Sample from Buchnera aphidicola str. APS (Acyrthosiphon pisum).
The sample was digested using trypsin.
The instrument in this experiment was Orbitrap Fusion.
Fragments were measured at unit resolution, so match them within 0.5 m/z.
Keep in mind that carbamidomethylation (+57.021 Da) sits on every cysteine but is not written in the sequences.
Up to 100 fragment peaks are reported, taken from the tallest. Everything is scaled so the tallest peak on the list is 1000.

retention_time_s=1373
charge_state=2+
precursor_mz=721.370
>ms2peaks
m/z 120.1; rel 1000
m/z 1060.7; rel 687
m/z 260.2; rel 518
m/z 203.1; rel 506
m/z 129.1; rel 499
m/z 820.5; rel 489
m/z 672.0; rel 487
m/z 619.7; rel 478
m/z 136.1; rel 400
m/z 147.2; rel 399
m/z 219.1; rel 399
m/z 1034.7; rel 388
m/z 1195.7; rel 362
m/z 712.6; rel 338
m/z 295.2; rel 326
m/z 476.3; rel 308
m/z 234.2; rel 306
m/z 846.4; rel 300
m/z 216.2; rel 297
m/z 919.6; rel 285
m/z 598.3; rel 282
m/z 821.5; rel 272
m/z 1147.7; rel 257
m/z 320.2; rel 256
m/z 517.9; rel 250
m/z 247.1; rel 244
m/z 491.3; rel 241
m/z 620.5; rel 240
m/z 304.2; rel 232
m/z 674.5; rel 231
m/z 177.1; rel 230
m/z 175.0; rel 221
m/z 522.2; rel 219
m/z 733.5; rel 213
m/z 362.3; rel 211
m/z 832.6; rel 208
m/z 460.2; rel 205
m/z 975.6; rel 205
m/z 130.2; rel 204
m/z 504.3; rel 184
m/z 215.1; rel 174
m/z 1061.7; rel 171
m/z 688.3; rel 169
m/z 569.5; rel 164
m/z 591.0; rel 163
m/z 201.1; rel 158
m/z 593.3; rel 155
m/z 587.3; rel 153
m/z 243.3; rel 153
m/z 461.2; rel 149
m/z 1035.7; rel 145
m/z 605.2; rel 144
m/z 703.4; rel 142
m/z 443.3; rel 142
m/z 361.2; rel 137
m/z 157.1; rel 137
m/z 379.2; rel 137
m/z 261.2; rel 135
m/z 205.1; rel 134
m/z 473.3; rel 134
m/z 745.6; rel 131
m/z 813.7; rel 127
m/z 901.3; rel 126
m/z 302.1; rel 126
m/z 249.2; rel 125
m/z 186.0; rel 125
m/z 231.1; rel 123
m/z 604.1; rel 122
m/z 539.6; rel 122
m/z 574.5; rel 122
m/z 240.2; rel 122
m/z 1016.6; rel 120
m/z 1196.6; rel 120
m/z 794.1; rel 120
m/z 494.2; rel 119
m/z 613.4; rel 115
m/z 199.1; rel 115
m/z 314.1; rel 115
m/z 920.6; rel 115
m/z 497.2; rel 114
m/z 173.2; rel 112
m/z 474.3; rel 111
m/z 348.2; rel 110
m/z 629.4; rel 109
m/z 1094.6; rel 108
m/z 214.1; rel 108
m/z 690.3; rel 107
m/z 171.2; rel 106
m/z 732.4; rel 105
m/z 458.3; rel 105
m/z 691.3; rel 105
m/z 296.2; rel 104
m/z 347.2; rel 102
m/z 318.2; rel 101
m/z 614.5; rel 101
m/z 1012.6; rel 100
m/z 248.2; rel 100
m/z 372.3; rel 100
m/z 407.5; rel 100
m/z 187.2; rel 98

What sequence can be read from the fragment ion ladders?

Neutral mass 1440.725 Da (precursor m/z 721.370, 2+).

y ions read from the C-terminal end; the starting point is water plus a proton (19.018):
y1 147.2: +128.2 = K/Q
y3 362.3: +215.1 = a gap that could be K/Q + S, or N + T
y4 491.3: +129.0 = E
y5 619.7: +128.4 = K/Q
y6 732.4: +112.7 = L/I
y7 846.4: +114.0 = N
y8 975.6: +129.2 = E
y10 1195.7: +220.1 = a gap that could be G + Y
The gap from the last y ion to the whole peptide (MH+) is 246.0, which corresponds to a gap that could be D + M, or F + V, or M(+15.99) + V

Starting from a proton (1.007), the b series reads from the N-terminus:
b2 247.1: +246.1 = a gap that could be D + M, or F + V, or M(+15.99) + V
b3 304.2: +57.1 = G

Given the precursor mass, the b ion at 304.2 and the y ion at 975.6 break bonds that are 162.9 apart: Y

Sequence with mass gaps: <246.1>GYENL(K/Q)E<215.1>(K/Q). Any L could be I.

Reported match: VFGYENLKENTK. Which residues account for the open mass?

Gap 246.1 -> VF (246.137)
Gap 215.1 -> NT (215.091)
The whole peptide comes to 1440.725 Da, against 1440.725 measured.

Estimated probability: 99%
Assignments: 120.1 imm. F; 129.1 y1-H2O+; 136.1 imm. Y; 147.2 y1+; 219.1 a2+; 247.1 b2+; 304.2 b3+; 362.3 y3+; 473.3 y4-H2O+; 476.3 b8++; 491.3 y4+; 619.7 y5+; 620.5 y5+ M+1; 672.0 y11++; 712.6 parent-H2O++; 732.4 y6+; 846.4 y7+; 975.6 y8+; 1195.7 y10+; 1196.6 y10+ M+1